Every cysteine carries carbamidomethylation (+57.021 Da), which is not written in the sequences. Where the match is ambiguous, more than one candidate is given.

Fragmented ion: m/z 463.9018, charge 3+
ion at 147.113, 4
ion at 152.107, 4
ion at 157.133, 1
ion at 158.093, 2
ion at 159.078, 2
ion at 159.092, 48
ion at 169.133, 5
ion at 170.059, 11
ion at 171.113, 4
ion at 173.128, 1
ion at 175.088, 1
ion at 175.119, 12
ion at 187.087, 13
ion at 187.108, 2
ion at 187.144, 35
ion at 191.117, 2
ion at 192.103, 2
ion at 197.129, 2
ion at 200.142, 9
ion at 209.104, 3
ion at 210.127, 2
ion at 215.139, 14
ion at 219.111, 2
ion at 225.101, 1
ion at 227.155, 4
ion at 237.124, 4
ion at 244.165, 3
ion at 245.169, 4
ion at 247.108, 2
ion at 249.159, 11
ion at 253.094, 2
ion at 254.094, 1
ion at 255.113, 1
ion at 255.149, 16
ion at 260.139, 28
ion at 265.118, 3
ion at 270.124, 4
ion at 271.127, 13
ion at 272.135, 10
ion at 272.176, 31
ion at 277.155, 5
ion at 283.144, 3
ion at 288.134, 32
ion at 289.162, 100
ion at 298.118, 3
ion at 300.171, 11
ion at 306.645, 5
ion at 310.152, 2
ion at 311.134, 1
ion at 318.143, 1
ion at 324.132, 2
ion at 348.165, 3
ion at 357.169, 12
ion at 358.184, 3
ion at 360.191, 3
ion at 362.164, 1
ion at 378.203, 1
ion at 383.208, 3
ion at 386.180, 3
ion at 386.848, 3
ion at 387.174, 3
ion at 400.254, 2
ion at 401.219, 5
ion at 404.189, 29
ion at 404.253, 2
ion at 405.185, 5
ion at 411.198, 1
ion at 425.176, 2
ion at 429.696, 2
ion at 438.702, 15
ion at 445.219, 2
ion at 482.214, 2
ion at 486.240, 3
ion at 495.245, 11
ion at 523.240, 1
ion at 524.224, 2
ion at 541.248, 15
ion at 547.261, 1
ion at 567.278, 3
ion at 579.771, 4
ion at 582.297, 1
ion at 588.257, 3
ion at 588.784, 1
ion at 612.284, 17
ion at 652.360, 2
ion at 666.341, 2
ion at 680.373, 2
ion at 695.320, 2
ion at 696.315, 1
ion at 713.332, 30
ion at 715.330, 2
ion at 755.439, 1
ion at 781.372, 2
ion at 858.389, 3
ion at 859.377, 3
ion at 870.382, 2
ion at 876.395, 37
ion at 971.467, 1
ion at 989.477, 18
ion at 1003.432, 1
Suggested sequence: ITWLYTAHN(+0.98)NR
Estimated confidence: almost certain
Close rivals: -
Backbone bonds with an ion: 9 of 10
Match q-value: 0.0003
Organism: Cupriavidus metallidurans
Peak annotations: 175.119 y1; 289.162 y2; 404.189 y3; 541.248 y4; 271.127 y4²⁺; 612.284 y5; 306.645 y5²⁺; 713.332 y6; 357.169 y6²⁺; 876.395 y7; 438.702 y7²⁺; 989.477 y8; 495.245 y8²⁺; 215.139 b2; 401.219 b3; 158.093 y1-NH3; 272.135 y2-NH3; 386.180 y3-H2O; 523.240 y4-H2O; 524.224 y4-NH3; 695.320 y6-H2O; 348.165 y6-H2O²⁺; 858.389 y7-H2O; 859.377 y7-NH3; 429.696 y7-H2O²⁺; 971.467 y8-H2O; 486.240 y8-H2O²⁺; 579.771 y9-NH3²⁺; 197.129 b2-H2O; 383.208 b3-H2O; 187.144 a2; 209.104 int(AH); 237.124 int(YT-CO); 247.108 int(YT-H2O); 249.159 int(LY-CO); 253.094 int(HN(+0.98)); 260.139 int(TW-CO); 265.118 int(YT); 270.124 int(TW-H2O); 272.176 int(WL-CO); 277.155 int(LY); 288.134 int(TW); 300.171 int(WL); 310.152 int(TAH); 324.132 int(AHN(+0.98)); 360.191 int(LYT-H2O); 378.203 int(LYT); 425.176 int(TAHN(+0.98)); 159.092 imm. W

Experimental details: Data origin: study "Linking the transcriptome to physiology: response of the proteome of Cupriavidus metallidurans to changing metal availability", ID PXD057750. The sample material stems from Cupriavidus metallidurans CH34. Cupriavidus metallidurans CH34 and its plasmid-free derivative AE104 were challenged with a toxic metal mix or starved of metals with EDTA and compared with untreated controls. Label-free bottom-up proteomics measured the proteome changes after 3 hours (1.5 cell duplications), in soluble and membrane fractions. Conditions of this sample: medium: Tris-buffered mineral salt medium with sodium gluconate. The proteins had been digested by trypsin. Instrument: Orbitrap Exploris 480, HCD.